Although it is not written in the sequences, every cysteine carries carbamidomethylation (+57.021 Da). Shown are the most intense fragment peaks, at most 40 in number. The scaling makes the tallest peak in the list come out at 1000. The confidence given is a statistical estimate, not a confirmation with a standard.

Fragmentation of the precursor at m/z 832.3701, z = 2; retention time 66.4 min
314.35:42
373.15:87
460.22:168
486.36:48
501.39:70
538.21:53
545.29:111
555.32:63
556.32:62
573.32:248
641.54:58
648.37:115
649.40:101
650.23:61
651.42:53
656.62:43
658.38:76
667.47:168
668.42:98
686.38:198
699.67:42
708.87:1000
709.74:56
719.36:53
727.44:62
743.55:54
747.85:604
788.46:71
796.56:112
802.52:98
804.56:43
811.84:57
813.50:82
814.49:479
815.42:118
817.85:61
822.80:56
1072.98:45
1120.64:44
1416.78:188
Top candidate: no confident match
Precursor neutral mass: 1662.726 Da

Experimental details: The analysed material came from Myxococcus xanthus DK 1622. Proteomics of Myxococcus xanthus colony boundaries formed between wild-type DK1622 and the incompatible immunity mutant ΔMXAN_0049 on agar plates. Cells from the boundary zone are compared with cells from non-boundary interaction zones (DK1622 against DK1622 and ΔMXAN_0049 against ΔMXAN_0049), with three biological replicates each. Experimental condition: strain: DK1622; material: colony cells from interaction zone; medium: CTT agar (1.5%); pairing: wild type with wild type (non-boundary); genotype: wild type. The peptides result from digestion with trypsin. The peptide ions were fragmented by CID; the mass spectrometer was LTQ Orbitrap Velos. Low-resolution MS/MS; allow 0.5 m/z on fragment masses.